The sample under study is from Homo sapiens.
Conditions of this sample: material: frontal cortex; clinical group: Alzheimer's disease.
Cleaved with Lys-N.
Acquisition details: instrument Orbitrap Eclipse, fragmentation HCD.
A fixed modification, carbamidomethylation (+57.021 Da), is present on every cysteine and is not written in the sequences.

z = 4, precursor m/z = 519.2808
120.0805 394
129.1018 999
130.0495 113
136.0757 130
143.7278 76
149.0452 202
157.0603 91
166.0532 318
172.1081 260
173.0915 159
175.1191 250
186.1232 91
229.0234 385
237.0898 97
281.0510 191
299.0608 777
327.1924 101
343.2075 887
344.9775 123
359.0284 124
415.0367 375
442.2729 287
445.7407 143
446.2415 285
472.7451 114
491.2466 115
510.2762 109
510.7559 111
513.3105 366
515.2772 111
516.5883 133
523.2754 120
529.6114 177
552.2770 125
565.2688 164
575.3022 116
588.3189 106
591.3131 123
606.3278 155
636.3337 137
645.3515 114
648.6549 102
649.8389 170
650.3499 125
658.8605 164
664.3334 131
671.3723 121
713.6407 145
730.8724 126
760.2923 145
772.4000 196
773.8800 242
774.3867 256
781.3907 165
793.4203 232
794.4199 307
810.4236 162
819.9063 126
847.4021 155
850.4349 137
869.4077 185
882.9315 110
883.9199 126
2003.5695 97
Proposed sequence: KCGTLRLDLTGTSGTAVPAR (90%)
PTMs: only the fixed ones | Share of listed intensity explained: 26% | Bonds covered: 8 of 19 | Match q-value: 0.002 | Taxon: Homo sapiens | Observed mass: 2073.094 Da | Residues the ladder does not order: K1-D8, L9-T12, P18-A19
Fragment assignments: y1 at 175.1191; y3 at 343.2075; y3++ at 172.1081; y4 at 442.2729; y5 at 513.3105; y7 at 671.3723; b8++ at 472.7451; b12++ at 658.8605; b14++ at 730.8724; b15++ at 781.3907; y7-H2O++ at 327.1924; b12-H2O++ at 649.8389; b12-NH3++ at 650.3499; b15-H2O++ at 772.4000